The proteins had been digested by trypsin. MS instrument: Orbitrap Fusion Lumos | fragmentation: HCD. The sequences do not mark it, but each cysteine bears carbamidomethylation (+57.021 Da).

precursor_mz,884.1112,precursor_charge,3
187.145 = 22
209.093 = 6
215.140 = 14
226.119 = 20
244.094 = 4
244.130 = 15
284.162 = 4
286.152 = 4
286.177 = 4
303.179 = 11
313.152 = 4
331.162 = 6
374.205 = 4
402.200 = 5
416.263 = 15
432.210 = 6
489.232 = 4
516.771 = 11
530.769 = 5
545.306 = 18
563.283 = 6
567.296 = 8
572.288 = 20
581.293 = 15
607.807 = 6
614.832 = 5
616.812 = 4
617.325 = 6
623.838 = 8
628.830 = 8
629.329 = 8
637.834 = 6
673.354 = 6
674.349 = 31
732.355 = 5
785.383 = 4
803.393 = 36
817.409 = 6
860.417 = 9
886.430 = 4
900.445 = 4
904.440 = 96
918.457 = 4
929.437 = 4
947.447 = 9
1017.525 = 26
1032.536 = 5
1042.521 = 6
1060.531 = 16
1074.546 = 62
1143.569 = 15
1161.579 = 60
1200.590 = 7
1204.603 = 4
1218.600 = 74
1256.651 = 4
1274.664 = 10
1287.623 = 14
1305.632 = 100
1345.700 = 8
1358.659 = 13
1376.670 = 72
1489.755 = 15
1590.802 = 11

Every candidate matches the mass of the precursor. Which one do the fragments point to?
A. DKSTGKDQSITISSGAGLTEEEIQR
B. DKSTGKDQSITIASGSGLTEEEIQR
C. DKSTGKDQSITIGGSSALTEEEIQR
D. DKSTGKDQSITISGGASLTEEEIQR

DKSTGKDQSITIASGSGLTEEEIQR, choice B. A count of matched b and y ions gives 27 for A, 31 for B, 26 for C and 27 for D.

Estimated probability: 99%
Fragment matches: 187.15 int. IT-CO; 215.14 int. IT; 226.12 b2-H2O; 244.09 int. DQ; 244.13 b2; 286.15 y2-NH3; 286.18 int. TIA; 303.18 y2; 313.15 b3-H2O; 331.16 b3; 374.21 int. KSTG; 402.20 y6++; 416.26 y3; 432.21 b4; 489.23 b5; 530.77 b10++; 545.31 y4; 572.29 b11-H2O++; 581.29 b11++; 617.33 b6; 628.83 b12-H2O++; 629.33 b12-H2O++ iso1; 637.83 b12++; 673.35 b13++; 674.35 y5; 732.36 b7; 785.38 y6-H2O; 803.39 y6; 817.41 b17++; 860.42 b8; 886.43 y7-H2O; 904.44 y7; 929.44 b9-H2O; 947.45 b9; 1017.53 y8; 1032.54 a10; 1042.52 b10-H2O; 1060.53 b10; 1074.55 y9; 1143.57 b11-H2O; 1161.58 b11; 1200.59 y11-H2O; 1218.60 y11; 1256.65 b12-H2O; 1274.66 b12; 1287.62 y12-H2O; 1305.63 y12; 1345.70 b13; 1358.66 y13-H2O; 1376.67 y13; 1489.76 b15; 1590.80 y15